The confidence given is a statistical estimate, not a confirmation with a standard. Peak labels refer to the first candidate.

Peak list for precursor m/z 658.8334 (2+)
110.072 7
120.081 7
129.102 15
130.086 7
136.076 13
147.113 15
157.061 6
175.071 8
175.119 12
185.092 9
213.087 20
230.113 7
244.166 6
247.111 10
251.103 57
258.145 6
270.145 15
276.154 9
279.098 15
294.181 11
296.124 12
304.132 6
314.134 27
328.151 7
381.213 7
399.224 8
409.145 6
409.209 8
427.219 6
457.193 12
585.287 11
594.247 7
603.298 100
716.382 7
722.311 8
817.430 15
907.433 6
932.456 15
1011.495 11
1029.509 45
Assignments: 147.113 [y1 +K] | 276.154 [y2 +E] | 603.298 [y5 +PTE] | 716.382 [y6 +I] | 817.430 [y7 +T] | 932.456 [y8 +D] | 1029.509 [y9 +P] | 175.071 [b2 +SS] | 129.102 [y1-H2O] | 130.086 [y1-NH3] | 258.145 [y2-H2O] | 585.287 [y5-H2O] | 1011.495 [y9-H2O] | 157.061 [b2-H2O] | 270.145 [b3-H2O] | 185.092 [int PD-CO] | 213.087 [int PD] | 296.124 [int PDT-H2O] | 314.134 [int PDT] | 328.151 [int PTE] | 427.219 [int IPDT] | 457.193 [int PTEE]
Rank 1: SSIPDTIPTEEK
Reliability: 0.99
Modifications: none | Elemental formula: C56H93N13O23 | Monoisotopic mass: 1315.6507 Da | Share of listed intensity explained: 65% | Bonds covered: 8 of 11 | Protein: Protein GPR107 isoform X1 (LOC118265858, A0A9R0E648) | Organism: Spodoptera frugiperda | Observed mass: 1315.652 Da | Residues the ladder does not order: P8-E10

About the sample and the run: Species in the dataset: Spodoptera frugiperda and Trichoplusia ni. Sample details: strain: Sf21; material: cells; extract: tryptic peptides, high pH reversed-phase prefractionated; method: MaxQuant Andromeda peak list, HCD FTMS. Peptides were produced with trypsin as the protease. Multiply charged fragments may be listed at their singly charged m/z, since the data were charge-deconvoluted.